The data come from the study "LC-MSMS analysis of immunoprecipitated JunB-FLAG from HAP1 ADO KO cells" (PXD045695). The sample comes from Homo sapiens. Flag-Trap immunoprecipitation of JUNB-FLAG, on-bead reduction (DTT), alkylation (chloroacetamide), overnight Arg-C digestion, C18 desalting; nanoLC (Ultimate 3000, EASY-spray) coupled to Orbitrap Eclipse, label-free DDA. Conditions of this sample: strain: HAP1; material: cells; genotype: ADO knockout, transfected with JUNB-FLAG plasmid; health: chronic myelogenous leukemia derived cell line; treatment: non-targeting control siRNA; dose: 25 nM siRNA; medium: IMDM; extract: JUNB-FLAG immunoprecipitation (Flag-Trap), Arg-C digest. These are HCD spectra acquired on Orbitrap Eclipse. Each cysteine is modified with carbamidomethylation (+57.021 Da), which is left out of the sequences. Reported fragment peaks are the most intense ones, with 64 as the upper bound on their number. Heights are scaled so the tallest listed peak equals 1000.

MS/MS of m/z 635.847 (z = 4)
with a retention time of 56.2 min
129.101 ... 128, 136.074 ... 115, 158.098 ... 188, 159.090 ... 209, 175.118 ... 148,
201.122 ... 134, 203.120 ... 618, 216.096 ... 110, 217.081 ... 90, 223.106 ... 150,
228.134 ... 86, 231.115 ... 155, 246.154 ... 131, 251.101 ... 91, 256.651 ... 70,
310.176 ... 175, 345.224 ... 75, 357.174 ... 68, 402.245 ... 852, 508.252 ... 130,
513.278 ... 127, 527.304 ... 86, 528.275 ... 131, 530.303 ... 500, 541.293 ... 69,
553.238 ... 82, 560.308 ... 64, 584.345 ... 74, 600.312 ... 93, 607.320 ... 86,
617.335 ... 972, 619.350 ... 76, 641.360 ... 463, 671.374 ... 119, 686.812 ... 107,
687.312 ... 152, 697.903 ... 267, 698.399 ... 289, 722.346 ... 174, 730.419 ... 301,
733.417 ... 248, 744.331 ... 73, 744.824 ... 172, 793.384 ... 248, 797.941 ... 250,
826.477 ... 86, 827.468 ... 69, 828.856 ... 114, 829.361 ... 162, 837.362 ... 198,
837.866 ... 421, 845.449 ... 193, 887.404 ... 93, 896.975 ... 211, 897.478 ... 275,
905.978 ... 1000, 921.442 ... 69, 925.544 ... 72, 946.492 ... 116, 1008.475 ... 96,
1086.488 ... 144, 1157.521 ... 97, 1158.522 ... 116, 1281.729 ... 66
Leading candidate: ERELLGKVQLDLAETDLSQGVAR, almost certain, 99%
Molecular formula: C108H186N32O38
Theoretical neutral mass: 2539.3606 Da
Cleavages seen: 16 of 22
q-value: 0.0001
From protein: Extended synaptotagmin-1 (ESYT1, Q9BSJ8)
Residues: 1069-1091
Organism: Homo sapiens
Measured neutral mass: 2539.359 Da
Order not fixed by the main ion series: E1-L4, G6-K7, L10-L12
Fragment assignments: 175.12: y1; 246.15: y2; 345.22: y3; 402.25: y4; 530.30: y5; 617.34: y6; 730.42: y7; 845.45: y8; 946.49: y9; 528.28: b4; 641.36: b5; 826.48: b7; 925.54: b8; 527.30: b9^2; 697.90: b12^2; 733.42: b13^2; 797.94: b14^2; 905.98: b16^2; 513.28: y5-17; 600.31: y6-17; 896.98: b16-18^2; 201.12: int LS; 216.10: int SQ; 217.08: int TD; 228.13: int VQ; 357.17: int QLD; 698.40: b12^2 M+1; 897.48: b16-18^2 M+1